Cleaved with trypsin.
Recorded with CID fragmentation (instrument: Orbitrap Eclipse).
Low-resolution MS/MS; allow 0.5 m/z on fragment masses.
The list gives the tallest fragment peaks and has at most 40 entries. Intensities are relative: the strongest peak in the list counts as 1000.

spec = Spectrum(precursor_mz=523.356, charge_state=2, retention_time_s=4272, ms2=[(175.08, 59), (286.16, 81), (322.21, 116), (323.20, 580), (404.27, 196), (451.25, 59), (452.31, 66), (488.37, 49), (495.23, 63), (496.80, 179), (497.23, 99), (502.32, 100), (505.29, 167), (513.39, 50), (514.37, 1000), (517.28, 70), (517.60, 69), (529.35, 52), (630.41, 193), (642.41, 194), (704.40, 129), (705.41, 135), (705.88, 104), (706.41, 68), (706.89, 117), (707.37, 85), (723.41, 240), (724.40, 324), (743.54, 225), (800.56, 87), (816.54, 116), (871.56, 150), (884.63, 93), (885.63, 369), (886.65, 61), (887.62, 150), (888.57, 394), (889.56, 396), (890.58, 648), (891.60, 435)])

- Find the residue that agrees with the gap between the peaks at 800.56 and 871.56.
  The residue matching the gap of 71.00 is alanine (A), residue mass 71.04.

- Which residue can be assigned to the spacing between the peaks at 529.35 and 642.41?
  Taking the difference yields 113.06, in agreement with leucine or isoleucine (L/I), residue mass 113.08.

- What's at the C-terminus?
  Arginine, symbol R.

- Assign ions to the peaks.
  [(175.08, "y1 +R"), (529.35, "y5"), (642.41, "y6 +L"), (322.21, "y6²⁺"), (404.27, "b1 +[+304.2071]-V"), (517.28, "b2 +L"), (630.41, "b3 +L"), (743.54, "b4 +I"), (800.56, "b5 +G"), (871.56, "b6 +A"), (286.16, "y3-NH3"), (514.37, "p-H2O²⁺")]

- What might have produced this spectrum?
  [+304.2071]-VLLIGAR (prob. 99%)

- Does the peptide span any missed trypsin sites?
  No missed cleavages.

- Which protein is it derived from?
  Putative oxidoreductase (KY5_7111, A0A291QK86), residues 165 to 171; the same sequence is also encoded elsewhere (other genes: 1).

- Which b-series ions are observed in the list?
  b1, b2, b3, b4, b5 and b6.

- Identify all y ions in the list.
  y1, y5 and y6.